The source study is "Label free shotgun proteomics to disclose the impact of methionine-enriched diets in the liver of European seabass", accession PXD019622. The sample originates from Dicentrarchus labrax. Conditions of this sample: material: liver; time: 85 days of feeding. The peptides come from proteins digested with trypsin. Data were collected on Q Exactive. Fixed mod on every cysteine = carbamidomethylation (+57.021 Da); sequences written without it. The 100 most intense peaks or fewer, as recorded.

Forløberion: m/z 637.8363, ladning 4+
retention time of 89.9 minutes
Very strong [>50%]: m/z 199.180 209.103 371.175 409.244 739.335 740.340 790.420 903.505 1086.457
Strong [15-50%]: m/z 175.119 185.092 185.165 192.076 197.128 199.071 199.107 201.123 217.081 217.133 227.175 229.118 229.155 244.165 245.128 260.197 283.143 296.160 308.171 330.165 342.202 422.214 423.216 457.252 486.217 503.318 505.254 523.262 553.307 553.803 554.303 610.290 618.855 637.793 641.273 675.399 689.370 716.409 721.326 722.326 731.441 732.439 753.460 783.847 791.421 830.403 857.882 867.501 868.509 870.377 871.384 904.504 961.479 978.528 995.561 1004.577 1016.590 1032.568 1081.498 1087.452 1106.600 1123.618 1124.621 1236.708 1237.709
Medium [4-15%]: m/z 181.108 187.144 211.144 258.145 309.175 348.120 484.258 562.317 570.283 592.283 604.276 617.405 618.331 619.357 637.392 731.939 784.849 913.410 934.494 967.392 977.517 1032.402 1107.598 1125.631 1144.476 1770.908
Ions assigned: y2 at 260.197, y5 at 503.318, y7 at 753.460, y8 at 867.501, y9 at 995.561, y10 at 1123.618, y10²⁺ at 562.317, y11 at 1236.708, y11²⁺ at 618.855, y12²⁺ at 675.399, b2 at 209.103, b3 at 308.171, b4 at 422.214, b5 at 523.262, b6 at 610.290, b7 at 739.335, b8 at 870.377, b9²⁺ at 486.217, b10 at 1086.457, y9-NH3 at 978.528, y10-NH3 at 1106.600, y10-H2O²⁺ at 553.307, y10-NH3²⁺ at 553.803, b5-H2O at 505.254, b6-H2O at 592.283, b7-H2O at 721.326, a2 at 181.108, IGS internal at 258.145, TDI internal at 330.165, DII internal at 342.202, SEM internal at 348.120, b3 isotope at 309.175, y10-NH3²⁺ isotope at 554.303, y11²⁺ isotope at 619.357, b7-H2O isotope at 722.326, b7 isotope at 740.340, b8 isotope at 871.384, b10 isotope at 1087.452, y10-NH3 isotope at 1107.598, y10 isotope at 1124.621, y10 2nd isotope at 1125.631, y11 isotope at 1237.709
Candidate peptides:
#1 AHVNTSEMTDIIIQQNHIGSVIK - 99%
PTMs: none; Theoretical neutral mass: 2547.3115 Da; Error: +1.8 ppm; Bonds covered: 17 of 22; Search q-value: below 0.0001; Order not fixed by the main ion series: A1-H2, H17-I18, G19-V21, I22-K23
Further peaks fit a co-eluting peptide: CPIITAAVWSR, charge 2, m/z 637.34; its peaks: y1 at 175.119, b3 at 371.175, b4 at 484.258, y5 at 618.331, y6 at 689.370, y7 at 790.420, y8 at 903.505, y9 at 1016.590